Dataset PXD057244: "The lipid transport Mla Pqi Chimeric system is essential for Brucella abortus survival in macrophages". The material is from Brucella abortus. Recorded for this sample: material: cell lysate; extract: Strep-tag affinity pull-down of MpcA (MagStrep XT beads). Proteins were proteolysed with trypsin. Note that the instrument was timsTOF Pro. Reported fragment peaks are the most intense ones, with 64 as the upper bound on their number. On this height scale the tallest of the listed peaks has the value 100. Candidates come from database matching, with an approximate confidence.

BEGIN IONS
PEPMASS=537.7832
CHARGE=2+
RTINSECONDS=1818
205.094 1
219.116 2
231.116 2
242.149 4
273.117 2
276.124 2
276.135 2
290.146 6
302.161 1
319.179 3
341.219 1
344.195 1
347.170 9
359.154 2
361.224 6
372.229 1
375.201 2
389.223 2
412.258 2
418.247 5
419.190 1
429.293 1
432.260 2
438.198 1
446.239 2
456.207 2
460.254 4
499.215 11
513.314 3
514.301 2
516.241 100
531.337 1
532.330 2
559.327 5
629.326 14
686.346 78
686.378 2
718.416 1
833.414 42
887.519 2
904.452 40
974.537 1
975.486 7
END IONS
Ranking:
1. VAAFGIPEDR - very high
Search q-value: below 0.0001; Source protein: Glucose-6-phosphate isomerase (pgi, Q57F73); Location: 248-257; Organism: Brucella abortus; Measured neutral mass: 1073.552 Da; Stretches of unproven order: D9-R10
Fragment ions: y2+ +DR 290.15, y3+ +E 419.19, y4+ +P 516.24, y5+ +I 629.33, y6+ +G 686.35, y7+ +F 833.41, y8+ +A 904.45, y9+ +A 975.49, b3+ +VAA 242.15, b4+ +F 389.22, b5+ +G 446.24, b6+ +I 559.33, y2-NH3+ 273.12, y4-NH3+ 499.22, a4+ 361.22, a5+ 418.25, int AFG 276.14, int AAFG 347.17